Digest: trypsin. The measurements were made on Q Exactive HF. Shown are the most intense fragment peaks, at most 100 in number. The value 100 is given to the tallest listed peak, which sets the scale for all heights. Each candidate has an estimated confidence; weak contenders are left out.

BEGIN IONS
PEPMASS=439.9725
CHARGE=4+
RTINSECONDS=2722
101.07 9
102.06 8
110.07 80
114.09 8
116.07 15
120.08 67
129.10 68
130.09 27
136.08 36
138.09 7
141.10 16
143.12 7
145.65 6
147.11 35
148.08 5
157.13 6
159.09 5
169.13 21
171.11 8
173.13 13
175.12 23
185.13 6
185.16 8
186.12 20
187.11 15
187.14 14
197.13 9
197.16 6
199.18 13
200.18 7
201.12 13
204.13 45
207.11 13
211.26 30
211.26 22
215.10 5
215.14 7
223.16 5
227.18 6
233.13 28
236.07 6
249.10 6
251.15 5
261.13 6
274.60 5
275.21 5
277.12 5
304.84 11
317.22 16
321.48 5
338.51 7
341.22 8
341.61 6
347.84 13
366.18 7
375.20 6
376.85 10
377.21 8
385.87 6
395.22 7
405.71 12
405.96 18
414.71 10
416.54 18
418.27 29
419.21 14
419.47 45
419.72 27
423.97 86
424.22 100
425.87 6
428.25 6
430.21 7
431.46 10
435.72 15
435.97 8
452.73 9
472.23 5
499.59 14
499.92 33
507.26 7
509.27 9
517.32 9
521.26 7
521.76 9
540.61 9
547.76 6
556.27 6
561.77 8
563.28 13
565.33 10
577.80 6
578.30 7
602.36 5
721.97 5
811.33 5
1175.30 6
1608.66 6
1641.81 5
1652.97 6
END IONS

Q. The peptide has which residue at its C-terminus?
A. Lysine (K).

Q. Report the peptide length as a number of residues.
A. A total of 15 residues.

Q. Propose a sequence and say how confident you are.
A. M[Oxidation]IDVQHIDHSFTIGK (confidence 0.99)

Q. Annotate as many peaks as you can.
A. 424.22 is precursor-64^4 iso1, 423.97 is precursor-64^4, 110.07 is H immonium, 129.10 is y1-18, 120.08 is F immonium, 204.13 is y2, 147.11 is y1, 418.27 is y4, 233.13 is a2, 130.09 is y1-17, 186.12 is y2-18, 317.22 is y3, 187.11 is y2-17, 435.72 is precursor-17^4, 499.59 is y13^3, 201.12 is y4-17^2, 565.33 is y5, 197.13 is b2-64, 452.73 is y8^2, 509.27 is y9^2, 101.07 is Q immonium, 435.97 is precursor-17^4 iso1, 395.22 is y7^2, 366.18 is HID internal, 578.30 is y10^2 iso1, 577.80 is y10^2, 261.13 is b2

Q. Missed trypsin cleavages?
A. None.

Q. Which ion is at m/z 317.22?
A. Assignment for m/z 317.22: y3, i.e. the last 3 residues (IGK), charge 1+.